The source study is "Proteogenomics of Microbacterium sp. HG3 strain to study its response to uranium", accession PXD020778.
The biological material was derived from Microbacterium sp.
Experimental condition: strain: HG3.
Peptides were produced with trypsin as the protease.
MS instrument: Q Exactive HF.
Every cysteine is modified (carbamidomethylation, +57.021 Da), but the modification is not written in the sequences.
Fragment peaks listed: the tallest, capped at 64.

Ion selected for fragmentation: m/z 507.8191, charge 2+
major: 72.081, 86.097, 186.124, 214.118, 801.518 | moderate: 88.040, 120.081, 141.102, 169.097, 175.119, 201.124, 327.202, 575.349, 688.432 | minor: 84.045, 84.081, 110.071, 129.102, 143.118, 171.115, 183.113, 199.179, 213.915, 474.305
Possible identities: {"NVLLTVLSR": "firm"}
Mods: none
Precursor mass error: +0.3 ppm
Bond coverage: 5 of 8
Neutral mass: 1013.624 Da
Residues the ladder does not order: N1-V2, V6-S8
Fragment assignments:
* 175.119 = y1
* 474.305 = y4
* 575.349 = y5
* 688.432 = y6
* 801.518 = y7
* 214.118 = b2
* 327.202 = b3
* 186.124 = a2
* 183.113 = internal TV-H2O
* 201.124 = internal TV
* 72.081 = Imm-V
* 86.097 = Imm-L/I